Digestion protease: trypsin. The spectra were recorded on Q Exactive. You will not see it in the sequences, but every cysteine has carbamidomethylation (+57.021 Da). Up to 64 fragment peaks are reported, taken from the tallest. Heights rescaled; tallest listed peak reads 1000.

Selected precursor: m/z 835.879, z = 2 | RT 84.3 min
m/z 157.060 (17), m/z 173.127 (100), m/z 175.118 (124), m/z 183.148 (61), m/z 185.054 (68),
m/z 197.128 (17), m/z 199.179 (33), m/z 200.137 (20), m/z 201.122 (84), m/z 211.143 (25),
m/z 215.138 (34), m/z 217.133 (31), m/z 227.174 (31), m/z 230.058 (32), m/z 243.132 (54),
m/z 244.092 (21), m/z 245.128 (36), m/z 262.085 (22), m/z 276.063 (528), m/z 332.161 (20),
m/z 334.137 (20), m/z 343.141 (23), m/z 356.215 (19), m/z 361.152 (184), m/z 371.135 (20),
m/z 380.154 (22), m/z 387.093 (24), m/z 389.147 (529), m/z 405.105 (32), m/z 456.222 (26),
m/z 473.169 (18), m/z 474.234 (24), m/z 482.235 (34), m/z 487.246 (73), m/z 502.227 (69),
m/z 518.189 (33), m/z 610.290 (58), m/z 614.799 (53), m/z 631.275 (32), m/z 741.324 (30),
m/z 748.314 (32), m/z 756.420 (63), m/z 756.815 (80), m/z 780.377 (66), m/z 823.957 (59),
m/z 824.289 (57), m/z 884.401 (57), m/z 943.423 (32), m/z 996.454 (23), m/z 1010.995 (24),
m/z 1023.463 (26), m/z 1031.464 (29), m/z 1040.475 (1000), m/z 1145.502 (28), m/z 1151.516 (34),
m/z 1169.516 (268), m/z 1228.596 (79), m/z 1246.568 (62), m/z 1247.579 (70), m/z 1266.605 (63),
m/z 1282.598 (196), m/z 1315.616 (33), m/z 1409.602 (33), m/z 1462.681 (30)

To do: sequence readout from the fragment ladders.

For the precursor at m/z 835.879 in charge state 2+, the neutral mass is 1669.743 Da.

y ladder, starting at 19.018 for water plus a proton, read from the C-terminus:
y1 175.118: +156.100 = R
y 482.235: +307.117 = a gap that may be C(+57.02) + F (this step gives no order)
y 610.290: +128.055 = Q
y 741.324: +131.034 = M
y 943.423: +202.099 = maybe T + T
y 1040.475: +97.052 = P
y 1169.516: +129.041 = E
y 1282.598: +113.082 = L/I
Delta mass, final y ion to intact peptide (MH+): 388.15 = a stretch that the mass alone does not identify

b ladder as read from the N-terminus, with a proton (1.007) as the base:
b2 276.063: +275.056 = a gap that may be C(+57.02) + D (this step gives no order)
b3 389.147: +113.084 = L/I
b4 502.227: +113.080 = L/I
b5 631.275: +129.048 = E
b 1409.602: +778.327 = a stretch that the mass alone does not identify
Between the last b ion and the whole peptide (MH+ - H2O): 243.14 = a gap that may be D + K, or R + S (this step gives no order)

Given the precursor mass, the b ion at 1409.602 and the y ion at 482.235 break bonds that are 220.08 apart: a gap that may be G + Y (this step gives no order)
Given the precursor mass, the b ion at 1409.602 and the y ion at 175.118 break bonds that are 87.04 apart: S

These steps get as far as [275.056 Da]LLEP[202.099 Da]MQ[220.08 Da]SR, leaving the gaps open. Mass does not tell L from I, so L stands for either.

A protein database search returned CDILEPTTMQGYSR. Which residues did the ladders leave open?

Gap 275.056 -> C[Carbamidomethyl]D (275.058)
Gap 202.099 -> TT (202.095)
Gap 220.08 -> GY (220.085)
Its calculated mass is 1669.744 Da, and the precursor gives 1669.743.

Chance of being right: 0.99
Assignments: y1 175.118, internal IL-CO 199.179, internal LE-CO 215.138, internal IL 227.174, internal LE 243.132, b2 276.063, internal ILE 356.215, a3 361.152, b3-H2O 371.135, b3 389.147, a4 474.234, y4 482.235, b4 502.227, y5 610.290, b5 631.275, y6 741.324, y8 943.423, y9 1040.475, y10-H2O 1151.516, y10 1169.516, y11 1282.598, b12 1409.602